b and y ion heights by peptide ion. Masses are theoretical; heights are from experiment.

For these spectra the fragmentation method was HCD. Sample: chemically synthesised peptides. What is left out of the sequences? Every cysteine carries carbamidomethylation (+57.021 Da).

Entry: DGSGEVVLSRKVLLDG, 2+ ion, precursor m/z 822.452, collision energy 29
173.056 ... 67 <b2>
191.066 ... 61 <y2>
260.088 ... 129 <b3>
304.150 ... 116 <y3>
317.109 ... 97 <b4>
417.234 ... 131 <y4>
446.152 ... 534 <b5>
500.811 ... 18 <y9++>
516.303 ... 51 <y5>
545.220 ... 519 <b6>
550.345 ... 98 <y10++>
564.804 ... 47 <b11++>
599.880 ... 229 <y11++>
614.338 ... 566 <b12++>
644.289 ... 266 <b7>
644.398 ... 68 <y6>
664.401 ... 63 <y12++>
670.880 ... 541 <b13++>
692.912 ... 169 <y13++>
727.422 ... 431 <b14++>
736.428 ... 163 <y14++>
757.373 ... 92 <b8>
764.938 ... 757 <y15++>
784.936 ... 999 <b15++>
800.499 ... 105 <y7>
844.405 ... 38 <b9>
887.531 ... 402 <y8>
1000.615 ... 532 <y9>
1099.683 ... 598 <y10>
1128.601 ... 170 <b11>
1198.752 ... 327 <y11>
1227.669 ... 246 <b12>
1327.794 ... 42 <y12>
1340.753 ... 74 <b13>
1384.816 ... 48 <y13>

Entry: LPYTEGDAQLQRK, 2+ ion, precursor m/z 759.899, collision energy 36
147.113 ... 48 <y1>
211.144 ... 409 <b2>
303.214 ... 91 <y2>
372.230 ... 19 <y6++>
374.207 ... 101 <b3>
431.272 ... 108 <y3>
458.254 ... 53 <y8++>
475.255 ... 51 <b4>
522.775 ... 47 <y9++>
544.357 ... 157 <y4>
573.299 ... 220 <y10++>
604.298 ... 20 <b5>
654.831 ... 166 <y11++>
672.415 ... 142 <y5>
703.357 ... 503 <y12++>
743.452 ... 772 <y6>
776.346 ... 21 <b7>
858.479 ... 163 <y7>
915.501 ... 825 <y8>
1044.543 ... 584 <y9>
1145.591 ... 999 <y10>
1308.654 ... 547 <y11>
1405.707 ... 80 <y12>

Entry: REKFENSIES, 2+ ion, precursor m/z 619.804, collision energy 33
106.050 ... 267 <y1>
235.092 ... 414 <y2>
286.151 ... 320 <b2>
345.682 ... 120 <b5++>
348.177 ... 80 <y3>
402.704 ... 264 <b6++>
414.246 ... 259 <b3>
435.209 ... 22 <y4>
446.220 ... 999 <b7++>
502.762 ... 478 <b8++>
561.314 ... 189 <b4>
567.283 ... 501 <b9++>
690.357 ... 382 <b5>
804.400 ... 339 <b6>
891.432 ... 450 <b7>
1004.516 ... 412 <b8>
1133.559 ... 40 <b9>

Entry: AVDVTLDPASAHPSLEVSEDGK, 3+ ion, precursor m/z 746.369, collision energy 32
147.113 ... 277 <y1>
171.113 ... 435 <b2>
204.134 ... 226 <y2>
286.140 ... 912 <b3>
319.161 ... 131 <y3>
385.208 ... 79 <b4>
448.204 ... 73 <y4>
486.256 ... 45 <b5>
535.236 ... 159 <y5>
599.291 ... 58 <y11++>
634.304 ... 92 <y6>
714.367 ... 94 <b7>
762.370 ... 999 <y15++>
819.884 ... 237 <y16++>
876.426 ... 165 <y17++>
876.431 ... 165 <y8>
926.950 ... 318 <y18++>
963.463 ... 95 <y9>
1033.997 ... 101 <y20++>
1060.516 ... 577 <y10>
1197.575 ... 134 <y11>
1355.644 ... 65 <y13>
1523.734 ... 112 <y15>

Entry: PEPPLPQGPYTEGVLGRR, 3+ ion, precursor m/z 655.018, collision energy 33
175.119 ... 136 <y1>
227.103 ... 336 <b2>
324.155 ... 21 <b3>
329.211 ... 93 <y6++>
421.208 ... 18 <b4>
534.292 ... 26 <b5>
574.315 ... 47 <y10++>
602.825 ... 95 <y11++>
657.415 ... 36 <y6>
666.855 ... 33 <y12++>
715.381 ... 999 <y13++>
771.923 ... 171 <y14++>
820.449 ... 579 <y15++>
868.976 ... 702 <y16++>
933.497 ... 65 <y17++>

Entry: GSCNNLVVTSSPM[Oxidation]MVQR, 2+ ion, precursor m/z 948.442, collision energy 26
175.119 ... 59 <y1>
303.178 ... 133 <y2>
402.246 ... 35 <y3>
646.261 ... 183 <b6>
745.330 ... 211 <b7>
777.375 ... 366 <y6>
844.398 ... 224 <b8>
864.407 ... 315 <y7>
876.416 ... 48 <y15++>
919.932 ... 43 <y16++>
945.446 ... 53 <b9>
951.439 ... 359 <y8>
1052.486 ... 899 <y9>
1119.510 ... 47 <b11>
1151.555 ... 999 <y10>
1250.623 ... 487 <y11>
1363.707 ... 53 <y12>

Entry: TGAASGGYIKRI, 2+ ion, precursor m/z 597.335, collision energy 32
132.102 ... 10 <y1>
159.076 ... 533 <b2>
230.114 ... 732 <b3>
288.203 ... 85 <y2>
301.151 ... 126 <b4>
375.237 ... 27 <y6++>
388.183 ... 34 <b5>
403.748 ... 71 <y7++>
416.298 ... 111 <y3>
447.264 ... 250 <y8++>
482.782 ... 282 <y9++>
502.226 ... 6 <b7>
518.301 ... 194 <y10++>
529.382 ... 109 <y4>
531.788 ... 53 <b11++>
546.812 ... 190 <y11++>
665.289 ... 11 <b8>
692.445 ... 87 <y5>
749.467 ... 200 <y6>
806.488 ... 681 <y7>
893.520 ... 999 <y8>
964.557 ... 450 <y9>
1035.595 ... 111 <y10>
1092.616 ... 55 <y11>

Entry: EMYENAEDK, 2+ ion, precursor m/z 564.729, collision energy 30
147.113 ... 122 <y1>
261.090 ... 167 <b2>
262.140 ... 287 <y2>
391.182 ... 124 <y3>
424.154 ... 25 <b3>
434.688 ... 212 <y7++>
462.219 ... 251 <y4>
500.208 ... 14 <y8++>
576.262 ... 694 <y5>
705.305 ... 673 <y6>
868.368 ... 999 <y7>
999.409 ... 43 <y8>

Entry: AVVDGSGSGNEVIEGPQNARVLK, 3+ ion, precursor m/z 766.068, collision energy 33
147.113 ... 96 <y1>
171.113 ... 999 <b2>
260.197 ... 64 <y2>
270.181 ... 117 <b3>
359.265 ... 40 <y3>
385.208 ... 58 <b4>
463.283 ... 27 <y8++>
491.793 ... 100 <y9++>
515.366 ... 55 <y4>
529.262 ... 24 <b6>
556.315 ... 54 <y10++>
586.404 ... 68 <y5>
612.857 ... 84 <y11++>
662.391 ... 49 <y12++>
700.446 ... 73 <y6>
726.912 ... 44 <y13++>
783.934 ... 39 <y14++>
812.444 ... 135 <y15++>
855.960 ... 125 <y16++>
884.471 ... 246 <y17++>
925.558 ... 226 <y8>
927.987 ... 132 <y18++>
956.498 ... 441 <y19++>
973.422 ... 32 <b11>
982.579 ... 671 <y9>
1014.011 ... 428 <y20++>
1063.545 ... 189 <y21++>
1111.622 ... 508 <y10>
1224.706 ... 402 <y11>
1323.774 ... 158 <y12>
1452.817 ... 53 <y13>
1623.881 ... 24 <y15>